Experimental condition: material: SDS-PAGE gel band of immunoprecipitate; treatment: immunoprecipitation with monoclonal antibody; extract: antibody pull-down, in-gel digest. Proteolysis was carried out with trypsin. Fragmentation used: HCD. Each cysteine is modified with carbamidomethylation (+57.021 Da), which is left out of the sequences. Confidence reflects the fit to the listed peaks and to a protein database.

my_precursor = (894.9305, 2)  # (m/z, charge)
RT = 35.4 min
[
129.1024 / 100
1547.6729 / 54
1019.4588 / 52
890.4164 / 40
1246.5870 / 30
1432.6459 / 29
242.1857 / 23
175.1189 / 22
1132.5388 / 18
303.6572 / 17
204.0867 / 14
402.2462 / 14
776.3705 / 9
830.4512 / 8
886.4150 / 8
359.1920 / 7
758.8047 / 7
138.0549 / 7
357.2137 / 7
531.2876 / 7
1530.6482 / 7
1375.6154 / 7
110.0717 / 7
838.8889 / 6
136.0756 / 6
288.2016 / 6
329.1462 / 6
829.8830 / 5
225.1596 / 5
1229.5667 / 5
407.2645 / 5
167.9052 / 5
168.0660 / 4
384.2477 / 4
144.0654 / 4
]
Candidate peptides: {"LKDGENLENNMENLR": "99%"}
Mods: none
Chemical formula: C72H121N23O28S
Calculated monoisotopic mass: 1787.8472 Da
Backbone bonds with an ion: 12 of 14
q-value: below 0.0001
From protein: Ras GTPase-activating protein 3 (RASA3, Q14644)
Location: 417-431
Precursor neutral mass: 1787.846 Da
Peak identities: y1 (175.1189) | b2-17 (225.1596) | b2 (242.1857) | y2 (288.2016) | b3 (357.2137) | y3 (402.2462) | y4 (531.2876) | y6 (776.3705) | y14-17^2 (829.8830) | parent-17^2 (886.4150) | y7 (890.4164) | y8 (1019.4588) | y9 (1132.5388) | y10-17 (1229.5667) | y10 (1246.5870) | y11 (1375.6154) | y12 (1432.6459) | y13-17 (1530.6482) | y13 (1547.6729)